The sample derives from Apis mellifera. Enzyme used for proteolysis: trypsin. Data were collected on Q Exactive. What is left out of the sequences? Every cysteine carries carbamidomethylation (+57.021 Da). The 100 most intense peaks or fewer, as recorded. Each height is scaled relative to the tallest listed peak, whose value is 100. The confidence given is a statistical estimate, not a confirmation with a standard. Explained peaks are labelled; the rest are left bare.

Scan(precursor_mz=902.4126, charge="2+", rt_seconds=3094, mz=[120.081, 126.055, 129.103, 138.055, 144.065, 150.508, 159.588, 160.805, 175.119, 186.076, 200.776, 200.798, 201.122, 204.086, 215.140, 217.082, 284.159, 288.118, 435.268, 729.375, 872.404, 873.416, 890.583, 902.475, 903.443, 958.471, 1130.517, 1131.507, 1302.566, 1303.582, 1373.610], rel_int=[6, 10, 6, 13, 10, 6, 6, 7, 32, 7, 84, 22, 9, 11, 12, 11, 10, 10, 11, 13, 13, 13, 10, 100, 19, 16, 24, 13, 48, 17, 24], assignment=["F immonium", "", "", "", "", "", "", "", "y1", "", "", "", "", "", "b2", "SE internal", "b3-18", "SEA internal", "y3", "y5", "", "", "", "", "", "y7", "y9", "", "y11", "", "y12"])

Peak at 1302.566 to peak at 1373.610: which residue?
The gap comes to 71.044. The residue that fits is alanine (A), residue mass 71.037.

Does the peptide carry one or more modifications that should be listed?
No reportable modification.

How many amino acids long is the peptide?
Number of residues: 16.

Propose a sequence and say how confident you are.
- LTSEAGDGDTQYMFLR: 0.99

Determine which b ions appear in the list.
b2.

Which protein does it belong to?
Spectrin beta chain (LOC411744, A0A7M7GUT9), residues 1124 to 1139; number of other genes with the same peptide: 1.

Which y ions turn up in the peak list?
y1, y3, y5, y7, y9, y11 and y12.